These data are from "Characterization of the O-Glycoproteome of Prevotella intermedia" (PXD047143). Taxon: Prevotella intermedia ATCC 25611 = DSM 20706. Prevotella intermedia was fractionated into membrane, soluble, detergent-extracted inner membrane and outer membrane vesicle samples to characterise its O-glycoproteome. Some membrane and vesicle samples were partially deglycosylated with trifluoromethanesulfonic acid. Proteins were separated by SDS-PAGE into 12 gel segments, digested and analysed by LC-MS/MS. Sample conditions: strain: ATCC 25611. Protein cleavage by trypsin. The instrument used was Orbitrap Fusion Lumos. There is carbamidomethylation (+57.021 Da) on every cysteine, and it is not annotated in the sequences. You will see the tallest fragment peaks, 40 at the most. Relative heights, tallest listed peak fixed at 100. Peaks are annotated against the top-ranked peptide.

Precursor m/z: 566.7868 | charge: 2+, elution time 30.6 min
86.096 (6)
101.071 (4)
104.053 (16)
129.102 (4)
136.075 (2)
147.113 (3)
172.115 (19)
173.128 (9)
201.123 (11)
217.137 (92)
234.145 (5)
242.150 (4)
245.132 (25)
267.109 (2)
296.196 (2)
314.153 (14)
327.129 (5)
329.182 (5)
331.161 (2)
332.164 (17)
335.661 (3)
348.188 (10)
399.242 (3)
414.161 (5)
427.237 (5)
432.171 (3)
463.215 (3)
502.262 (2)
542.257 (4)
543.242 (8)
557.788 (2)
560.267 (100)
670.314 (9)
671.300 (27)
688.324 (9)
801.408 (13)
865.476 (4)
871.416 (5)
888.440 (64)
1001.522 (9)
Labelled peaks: 147.113 -> y1+, 234.145 -> y2+, 348.188 -> y3+, 463.215 -> y4+, 560.267 -> y5+, 688.324 -> y6+, 801.408 -> y7+, 888.440 -> y8+, 1001.522 -> y9+, 245.132 -> b2+, 332.164 -> b3+, 129.102 -> y1-H2O+, 331.161 -> y3-NH3+, 542.257 -> y5-H2O+, 543.242 -> y5-NH3+, 670.314 -> y6-H2O+, 671.300 -> y6-NH3+, 335.661 -> y6-H2O++, 871.416 -> y8-NH3+, 314.153 -> b3-H2O+, 427.237 -> b4-H2O+, 217.137 -> a2+, 173.128 -> internal LS-CO, 201.123 -> internal LS, 242.150 -> internal LQ, 327.129 -> internal PDN, 329.182 -> internal SLQ, 414.161 -> internal PDNS, 86.096 -> imm(L/I), 101.071 -> imm(Q), 104.053 -> imm(M)
ID: MLSLQPDNSK, high
Modified residues: none | Molecular formula: C47H81N13O17S | Calculated mass: 1131.5594 Da | Bonds covered: 9 of 9 | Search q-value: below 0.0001 | Order not fixed by the main ion series: none